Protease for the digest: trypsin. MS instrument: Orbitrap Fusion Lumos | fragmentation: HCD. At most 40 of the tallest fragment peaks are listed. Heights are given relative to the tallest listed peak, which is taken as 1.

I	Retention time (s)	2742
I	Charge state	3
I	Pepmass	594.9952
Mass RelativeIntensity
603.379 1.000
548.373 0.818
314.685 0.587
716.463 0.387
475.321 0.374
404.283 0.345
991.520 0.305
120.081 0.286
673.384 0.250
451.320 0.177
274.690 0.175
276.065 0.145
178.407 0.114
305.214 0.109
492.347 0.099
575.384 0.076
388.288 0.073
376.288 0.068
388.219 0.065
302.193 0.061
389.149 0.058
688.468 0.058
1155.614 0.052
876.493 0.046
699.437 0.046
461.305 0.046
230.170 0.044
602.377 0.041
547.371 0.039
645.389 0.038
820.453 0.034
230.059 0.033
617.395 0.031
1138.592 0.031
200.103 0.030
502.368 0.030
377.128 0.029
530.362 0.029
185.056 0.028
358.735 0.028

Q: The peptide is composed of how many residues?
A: Residues: 10.

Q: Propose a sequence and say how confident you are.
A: [+304.2071]-VAQLC[+57.0215]DFN[-17.0265]PK[+304.2071] (confidence 0.90)

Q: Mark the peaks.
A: 451.32 (y(1)) | 548.37 (y(2)) | 274.69 (y(2)^2+) | 645.39 (y(3)) | 404.28 (b(1)) | 475.32 (b(2)) | 603.38 (b(3)) | 716.46 (b(4)) | 876.49 (b(5)) | 991.52 (b(6)) | 1138.59 (b(7)) | 530.36 (y(2)-H2O) | 314.69 (y(3)-NH3^2+) | 388.22 (y(4)-NH3^2+) | 699.44 (b(4)-NH3) | 376.29 (a(1)) | 575.38 (a(3)) | 688.47 (a(4)) | 200.10 (internal AQ) | 276.07 (internal C[+57.0215]D) | 389.15 (internal LC[+57.0215]D) | 120.08 (imm F) | 305.21 (tag ion)

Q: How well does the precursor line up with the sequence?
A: Error in ppm: +0.4 (calculated m/z 594.9950).

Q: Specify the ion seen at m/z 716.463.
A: Identity of m/z 716.463: b(4) - the first 4 residues (VAQL), charge 1+.